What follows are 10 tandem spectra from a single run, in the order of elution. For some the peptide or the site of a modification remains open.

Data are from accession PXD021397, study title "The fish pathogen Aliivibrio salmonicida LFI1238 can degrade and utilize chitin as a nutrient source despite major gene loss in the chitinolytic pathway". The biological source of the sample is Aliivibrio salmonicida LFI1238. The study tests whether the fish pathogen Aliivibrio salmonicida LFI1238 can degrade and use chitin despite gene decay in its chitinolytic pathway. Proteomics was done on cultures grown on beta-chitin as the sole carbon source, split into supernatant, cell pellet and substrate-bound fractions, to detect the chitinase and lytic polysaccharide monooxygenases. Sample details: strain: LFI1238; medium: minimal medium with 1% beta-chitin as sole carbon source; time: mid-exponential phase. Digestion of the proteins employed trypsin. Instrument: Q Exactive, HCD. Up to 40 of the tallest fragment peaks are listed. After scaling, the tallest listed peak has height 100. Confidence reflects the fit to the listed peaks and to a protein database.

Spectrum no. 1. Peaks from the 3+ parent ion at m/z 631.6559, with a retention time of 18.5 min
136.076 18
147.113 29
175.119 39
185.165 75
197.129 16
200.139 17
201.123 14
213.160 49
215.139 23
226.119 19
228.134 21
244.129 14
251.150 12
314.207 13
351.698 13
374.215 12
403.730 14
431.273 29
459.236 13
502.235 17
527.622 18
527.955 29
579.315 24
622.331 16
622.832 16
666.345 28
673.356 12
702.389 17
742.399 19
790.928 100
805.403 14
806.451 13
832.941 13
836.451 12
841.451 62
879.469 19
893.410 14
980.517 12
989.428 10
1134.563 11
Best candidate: AGVQC(cam)ADKINAVSPTYAK
Confidence in the match: strong, 90%
Modified residues: carbamidomethylation on C5
Formula: C81H133N23O27S
Calculated mass: 1891.9462 Da
Cleavages seen: 5 of 17
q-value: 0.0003
Precursor neutral mass: 1891.946 Da
Ion assignments:
  147.113 y1
  666.345 y6
  579.315 y5
  228.134 b3
  136.076 imm. Y
  200.139 a3
  201.123 y2-NH3
  836.451 y8

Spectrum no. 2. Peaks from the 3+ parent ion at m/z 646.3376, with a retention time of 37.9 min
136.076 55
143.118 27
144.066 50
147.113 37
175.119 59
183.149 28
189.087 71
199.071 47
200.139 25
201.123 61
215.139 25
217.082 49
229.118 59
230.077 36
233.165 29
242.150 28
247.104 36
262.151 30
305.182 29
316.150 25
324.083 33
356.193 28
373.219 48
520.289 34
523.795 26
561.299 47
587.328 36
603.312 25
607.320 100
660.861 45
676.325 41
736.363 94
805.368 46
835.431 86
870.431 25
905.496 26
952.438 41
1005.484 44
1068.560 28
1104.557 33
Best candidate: IDIKPHC(cam)PIVFLQENN
Confidence in the match: strong, 90%
Modified residues: carbamidomethylation on C7
Formula: C87H137N23O25S
Calculated mass: 1935.9877 Da
Cleavages seen: 4 of 15
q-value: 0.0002
Precursor neutral mass: 1935.991 Da
Ion assignments:
  201.123 a2
  229.118 b2
  660.861 b11²⁺
  587.328 b10²⁺
  230.077 y2-NH3
  247.104 y2

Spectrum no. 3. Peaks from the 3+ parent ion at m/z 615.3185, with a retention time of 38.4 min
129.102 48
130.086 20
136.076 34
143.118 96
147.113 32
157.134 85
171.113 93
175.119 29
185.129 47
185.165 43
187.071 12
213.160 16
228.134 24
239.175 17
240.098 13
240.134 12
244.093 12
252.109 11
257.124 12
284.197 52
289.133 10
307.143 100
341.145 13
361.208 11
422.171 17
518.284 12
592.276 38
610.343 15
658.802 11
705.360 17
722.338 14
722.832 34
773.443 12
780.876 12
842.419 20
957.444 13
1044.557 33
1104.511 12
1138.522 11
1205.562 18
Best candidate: VALVQQTFDHLGLDC(cam)K
Confidence in the match: very strong, 99%
Modified residues: carbamidomethylation on C15
Formula: C81H130N22O25S
Calculated mass: 1842.9298 Da
Cleavages seen: 11 of 15
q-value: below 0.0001
Precursor neutral mass: 1842.934 Da
Ion assignments:
  307.143 y2
  143.118 a2
  171.113 b2
  157.134 int. AL-CO
  284.197 b3
  129.102 y1-H2O
  185.129 int. AL
  185.165 int. LV-CO
  592.276 y5
  722.832 y12-NH3²⁺
  147.113 y1
  228.134 int. VQ
  130.086 y1-NH3
  842.419 y7
  1205.562 y10
  705.360 y6
  422.171 y3
  213.160 int. LV
  722.338 y12-H2O²⁺
  957.444 y8
  257.124 int. QQ
  780.876 y13²⁺
  1104.511 y9
  658.802 y11-NH3²⁺
  289.133 y2-H2O

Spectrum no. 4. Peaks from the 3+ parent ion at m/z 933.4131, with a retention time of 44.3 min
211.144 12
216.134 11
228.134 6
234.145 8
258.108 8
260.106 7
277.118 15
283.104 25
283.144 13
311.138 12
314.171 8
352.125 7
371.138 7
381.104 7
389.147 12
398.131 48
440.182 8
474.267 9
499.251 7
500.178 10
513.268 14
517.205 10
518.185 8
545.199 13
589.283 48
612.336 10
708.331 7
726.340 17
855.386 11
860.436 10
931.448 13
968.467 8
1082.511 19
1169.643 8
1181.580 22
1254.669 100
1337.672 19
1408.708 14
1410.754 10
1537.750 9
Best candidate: EGNDFYFEMQEAGVVNIEHPEESK
Confidence in the match: strong, 90%
Modified residues: none
Formula: C122H176N30O44S
Calculated mass: 2797.2177 Da
Cleavages seen: 10 of 23
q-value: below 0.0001
Precursor neutral mass: 2797.217 Da
Ion assignments:
  589.283 y5
  398.131 b4-H2O
  283.104 b3-H2O
  1181.580 y10
  1082.511 y9
  1337.672 y12
  726.340 y6
  277.118 int. FE
  1408.708 y13
  545.199 b5-H2O
  283.144 int. FY-CO
  389.147 int. EMQ
  311.138 int. FY
  855.386 y7
  216.134 y2-H2O
  1537.750 y14
  440.182 int. YFE
  258.108 int. QE
  234.145 y2
  968.467 y8
  260.106 int. MQ
  371.138 int. EMQ-H2O
  708.331 y6-H2O
  228.134 int. NI

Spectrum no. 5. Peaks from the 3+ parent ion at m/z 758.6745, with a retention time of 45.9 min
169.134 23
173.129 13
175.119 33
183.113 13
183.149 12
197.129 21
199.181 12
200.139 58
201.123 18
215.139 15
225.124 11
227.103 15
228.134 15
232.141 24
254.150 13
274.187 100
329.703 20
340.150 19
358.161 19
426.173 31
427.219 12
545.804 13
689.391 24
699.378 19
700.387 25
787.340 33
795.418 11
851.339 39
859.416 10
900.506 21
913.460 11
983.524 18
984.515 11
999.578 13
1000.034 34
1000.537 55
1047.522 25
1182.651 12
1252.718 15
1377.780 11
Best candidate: NIPVTEVSDYTGFPEM(ox)MDGR
Confidence in the match: very weak, 30%
Next best: NIPVTEVSDYTGFPEMM(ox)DGR, very weak, 25%
Positional isomers that this scan does not fully resolve.
Precursor neutral mass: 2273.002 Da
Ion assignments (best match):
  200.139 a2
  851.339 y7
  787.340 y7-CH4SO
  175.119 y1
  426.173 y7²⁺
  232.141 y2
  228.134 b2
  427.219 int. PVTE

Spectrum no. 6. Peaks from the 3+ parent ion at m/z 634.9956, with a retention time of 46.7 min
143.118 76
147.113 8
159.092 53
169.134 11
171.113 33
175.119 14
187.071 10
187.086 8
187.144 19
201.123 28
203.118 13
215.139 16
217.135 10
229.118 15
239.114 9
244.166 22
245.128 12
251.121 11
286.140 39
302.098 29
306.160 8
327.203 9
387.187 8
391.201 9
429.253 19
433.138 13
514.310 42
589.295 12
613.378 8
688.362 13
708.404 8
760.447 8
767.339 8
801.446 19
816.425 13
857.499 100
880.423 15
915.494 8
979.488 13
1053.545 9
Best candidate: GLDLTSVTHVINFDM(ox)PK
Confidence in the match: very strong, 99%
Modified residues: oxidation on M15
Formula: C84H135N21O27S
Calculated mass: 1901.9557 Da
Cleavages seen: 8 of 16
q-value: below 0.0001
Precursor neutral mass: 1901.965 Da
Ion assignments:
  143.118 a2
  286.140 b3
  171.113 b2
  244.166 y2
  880.423 y7
  979.488 y8
  816.425 y7-CH4SO
  589.295 y5-CH4SO
  327.203 y3-CH4SO
  391.201 y3
  767.339 y6
  147.113 y1
  915.494 y8-CH4SO

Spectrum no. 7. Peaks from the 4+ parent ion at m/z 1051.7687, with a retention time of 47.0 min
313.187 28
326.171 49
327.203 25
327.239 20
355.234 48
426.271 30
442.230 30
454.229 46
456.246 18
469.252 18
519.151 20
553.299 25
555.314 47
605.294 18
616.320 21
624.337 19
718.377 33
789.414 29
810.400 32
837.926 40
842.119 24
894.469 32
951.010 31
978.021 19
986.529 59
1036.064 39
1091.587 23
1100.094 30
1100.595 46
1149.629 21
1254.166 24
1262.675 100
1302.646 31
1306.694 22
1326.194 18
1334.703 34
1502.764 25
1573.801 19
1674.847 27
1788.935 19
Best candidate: AAIVAEYAQC(cam)ENDTGSPEVQVALLTASINHLQGHFANHK
Confidence in the match: very strong, 99%
Modified residues: carbamidomethylation on C10
Formula: C182H283N53O60S
Calculated mass: 4203.0444 Da
Cleavages seen: 20 of 38
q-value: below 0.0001
Precursor neutral mass: 4203.046 Da
Ion assignments:
  1262.675 y23²⁺
  986.529 y18²⁺
  326.171 int. PEV
  355.234 b4
  555.314 b6
  454.229 int. PEVQ
  1100.595 y20²⁺+i
  837.926 y15²⁺
  1036.064 y19²⁺
  1334.703 y25²⁺
  718.377 b7
  810.400 y7
  894.469 y16²⁺
  1302.646 y11
  951.010 y17²⁺
  1100.094 y20²⁺
  426.271 b5
  789.414 b8
  1674.847 y15
  327.203 int. VQV
  1502.764 y13
  553.299 int. PEVQV
  842.119 y23³⁺
  1254.166 y23-NH3²⁺
  1091.587 y20-NH3²⁺
  616.320 y5
  1149.629 y21²⁺
  327.239 a4
  519.151 int. C(cam)END
  978.021 y18-NH3²⁺
  624.337 int. PEVQVA
  1573.801 y14
  469.252 y4
  1326.194 y25-NH3²⁺
  456.246 int. EVQV

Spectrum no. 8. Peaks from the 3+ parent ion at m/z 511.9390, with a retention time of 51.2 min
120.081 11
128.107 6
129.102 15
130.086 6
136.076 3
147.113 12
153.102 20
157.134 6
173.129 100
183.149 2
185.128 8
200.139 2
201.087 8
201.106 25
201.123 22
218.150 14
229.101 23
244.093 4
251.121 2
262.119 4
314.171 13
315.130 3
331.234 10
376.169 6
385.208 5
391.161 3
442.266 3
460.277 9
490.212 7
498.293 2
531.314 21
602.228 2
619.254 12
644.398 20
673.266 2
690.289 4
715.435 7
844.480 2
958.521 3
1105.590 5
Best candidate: TVPMFNEALAELAK
Confidence in the match: very strong, 99%
Modified residues: none
Formula: C69H112N16O21S
Calculated mass: 1532.7909 Da
Cleavages seen: 11 of 13
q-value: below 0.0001
Precursor neutral mass: 1532.795 Da
Ion assignments:
  173.129 a2
  201.106 int. PM-CO
  229.101 int. PM
  201.123 b2
  531.314 y5
  644.398 y6
  129.102 y1-H2O
  218.150 y2
  314.171 int. EAL
  147.113 y1
  619.254 int. PMFNE
  120.081 imm. F
  331.234 y3
  460.277 y4
  201.087 int. EA
  185.128 int. AL
  490.212 int. PMFN
  715.435 y7
  376.169 int. PMF
  157.134 int. AL-CO
  130.086 y1-NH3
  385.208 int. EALA
  1105.590 y10
  244.093 int. NE
  262.119 int. FN
  690.289 int. PMFNEA
  315.130 int. NEA
  442.266 y4-H2O
  958.521 y9
  391.161 int. FNE
  200.139 y2-H2O
  844.480 y8

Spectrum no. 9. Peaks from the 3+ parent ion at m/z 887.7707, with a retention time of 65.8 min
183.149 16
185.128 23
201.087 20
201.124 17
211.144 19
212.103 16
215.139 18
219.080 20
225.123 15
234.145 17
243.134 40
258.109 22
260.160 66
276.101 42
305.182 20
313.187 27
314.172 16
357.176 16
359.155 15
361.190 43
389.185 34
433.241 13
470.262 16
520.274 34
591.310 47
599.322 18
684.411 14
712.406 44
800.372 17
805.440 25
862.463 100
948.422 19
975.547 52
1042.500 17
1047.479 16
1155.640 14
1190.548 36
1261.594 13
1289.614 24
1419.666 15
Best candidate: LAQTEQELEVAFERWEELEALQ
Confidence in the match: weak, 60%
Precursor neutral mass: 2660.290 Da
Ion assignments:
  260.160 y2
  243.134 y2-NH3
  313.187 b3
  185.128 b2
  1042.500 b9
  800.372 b7
  314.172 y3-NH3

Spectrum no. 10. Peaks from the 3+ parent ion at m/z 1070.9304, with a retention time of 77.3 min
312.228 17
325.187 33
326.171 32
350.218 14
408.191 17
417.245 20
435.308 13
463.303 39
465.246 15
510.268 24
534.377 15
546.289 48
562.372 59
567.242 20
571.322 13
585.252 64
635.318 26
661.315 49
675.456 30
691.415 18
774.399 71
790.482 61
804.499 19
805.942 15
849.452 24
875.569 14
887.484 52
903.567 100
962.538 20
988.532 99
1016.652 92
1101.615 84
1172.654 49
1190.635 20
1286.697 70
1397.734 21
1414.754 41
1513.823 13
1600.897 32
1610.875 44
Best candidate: VLLHVIDILPIDGSDPVQNALTIIDELER
Confidence in the match: very strong, 99%
Modified residues: none
Formula: C144H240N36O46
Calculated mass: 3209.7547 Da
Cleavages seen: 18 of 28
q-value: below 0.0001
Precursor neutral mass: 3209.769 Da
Ion assignments:
  903.567 b8
  988.532 y8
  1016.652 b9
  1101.615 y9
  774.399 y6
  1286.697 y11
  585.252 int. PIDGSD
  790.482 b7
  562.372 b5
  887.484 y7
  661.315 y5
  1172.654 y10
  546.289 y4
  1610.875 y14
  1414.754 y12
  463.303 b4
  325.187 int. PVQ
  1600.897 b15
  326.171 int. PID
  675.456 b6
  510.268 int. PVQNA
  1397.734 y12-NH3
  417.245 y3
  465.246 int. HVID
  805.942 y14²⁺
  534.377 a5
  350.218 int. LHV
  875.569 a8
  435.308 a4
  1513.823 y13
Further peaks fit a co-eluting peptide: VVLLENMLDYIDPSM(ox)TTAEVITIVQNM(ox)K (3+), giving b3 312.228, y3 408.191, y5 635.318, y7 849.452, y8 962.538